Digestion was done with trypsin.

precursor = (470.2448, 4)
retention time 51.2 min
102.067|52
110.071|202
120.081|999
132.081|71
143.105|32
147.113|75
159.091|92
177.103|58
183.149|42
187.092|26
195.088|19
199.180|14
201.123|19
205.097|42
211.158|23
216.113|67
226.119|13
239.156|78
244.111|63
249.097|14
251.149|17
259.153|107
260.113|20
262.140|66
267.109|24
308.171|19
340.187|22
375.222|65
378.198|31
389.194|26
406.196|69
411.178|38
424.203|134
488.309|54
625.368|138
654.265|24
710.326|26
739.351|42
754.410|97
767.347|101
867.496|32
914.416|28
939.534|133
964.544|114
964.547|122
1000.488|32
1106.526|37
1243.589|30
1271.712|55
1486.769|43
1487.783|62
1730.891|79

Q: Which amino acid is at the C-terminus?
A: Lysine, symbol K.

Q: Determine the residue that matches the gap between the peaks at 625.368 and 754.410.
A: The spacing comes out at 129.042. That corresponds to glutamate (E), residue mass 129.043.

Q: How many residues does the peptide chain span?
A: A total of 16 residues.

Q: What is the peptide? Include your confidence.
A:
1. FGWDTHGLPIEHIIDK | 0.99

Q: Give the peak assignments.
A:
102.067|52 [none]
110.071|202 [immonium H]
120.081|999 [immonium F]
132.081|71 [none]
143.105|32 [none]
147.113|75 [y1]
159.091|92 [immonium W]
177.103|58 [a2]
183.149|42 [none]
187.092|26 [none]
195.088|19 [internal HG]
199.180|14 [none]
201.123|19 [none]
205.097|42 [b2]
211.158|23 [none]
216.113|67 [internal GW-CO]
226.119|13 [none]
239.156|78 [none]
244.111|63 [internal GW]
249.097|14 [internal EH-H2O]
251.149|17 [internal HI]
259.153|107 [none]
260.113|20 [none]
262.140|66 [y2]
267.109|24 [internal EH]
308.171|19 [internal HGL]
340.187|22 [internal PIE]
375.222|65 [y3]
378.198|31 [none]
389.194|26 [none]
406.196|69 [none]
411.178|38 [none]
424.203|134 [none]
488.309|54 [y4]
625.368|138 [y5]
654.265|24 [none]
710.326|26 [none]
739.351|42 [none]
754.410|97 [y6]
767.347|101 [none]
867.496|32 [y7]
914.416|28 [b8]
939.534|133 [none]
964.544|114 [none]
964.547|122 [y8]
1000.488|32 [none]
1106.526|37 [none]
1243.589|30 [none]
1271.712|55 [y11]
1486.769|43 [none]
1487.783|62 [y13]
1730.891|79 [y15]